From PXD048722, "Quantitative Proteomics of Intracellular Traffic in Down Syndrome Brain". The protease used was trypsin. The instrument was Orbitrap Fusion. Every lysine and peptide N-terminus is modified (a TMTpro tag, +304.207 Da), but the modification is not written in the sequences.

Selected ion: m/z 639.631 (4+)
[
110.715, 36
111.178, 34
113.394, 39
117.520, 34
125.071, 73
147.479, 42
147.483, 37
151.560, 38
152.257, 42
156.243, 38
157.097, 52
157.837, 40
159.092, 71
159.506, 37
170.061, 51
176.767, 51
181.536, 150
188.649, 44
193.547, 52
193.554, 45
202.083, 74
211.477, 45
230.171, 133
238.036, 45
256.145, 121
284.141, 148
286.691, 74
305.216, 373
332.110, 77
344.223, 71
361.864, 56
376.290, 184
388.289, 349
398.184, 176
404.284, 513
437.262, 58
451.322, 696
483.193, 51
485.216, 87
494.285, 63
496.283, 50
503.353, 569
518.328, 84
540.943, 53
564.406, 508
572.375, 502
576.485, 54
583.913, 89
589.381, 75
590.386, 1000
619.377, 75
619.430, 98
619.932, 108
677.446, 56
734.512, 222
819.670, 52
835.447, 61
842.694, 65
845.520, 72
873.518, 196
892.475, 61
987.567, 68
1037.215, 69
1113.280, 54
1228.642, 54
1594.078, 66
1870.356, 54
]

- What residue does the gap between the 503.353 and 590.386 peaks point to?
  The gap is 87.033, which matches serine (S), residue mass 87.032.

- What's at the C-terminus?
  K (lysine).

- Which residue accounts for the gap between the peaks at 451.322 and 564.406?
  Observed 113.084, residue mass 113.084, matched to leucine or isoleucine (L/I).

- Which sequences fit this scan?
  VVSPWNSEDAKGLIK
Probability: 99%

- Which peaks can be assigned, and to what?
  immonium W	159.092
int. NS	202.083
int. PW-CO	256.145
int. PW	284.141
tag ion	305.216
int. SED	332.110
a(1)	376.290
int. PWN	398.184
b(1)	404.284
y(1)	451.322
int. SPWN	485.216
b(2)	503.353
y(2)	564.406
b(3)-H2O	572.375
y(5)++	583.913
b(3)	590.386
int. DAK	619.377
y(6)++	619.430
y(6)++ 13C	619.932
y(4)	734.512
a(5)	845.520
b(5)	873.518
b(6)	987.567

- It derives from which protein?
  Pyruvate dehydrogenase E1 component subunit beta, mitochondrial (Pdhb, Q9D051), residues 174 to 188.

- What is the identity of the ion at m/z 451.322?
  Ion y(1) is the peak at m/z 451.322: the last residue (K), charge 1+.

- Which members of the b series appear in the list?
  b1, b2, b3, b5 and b6.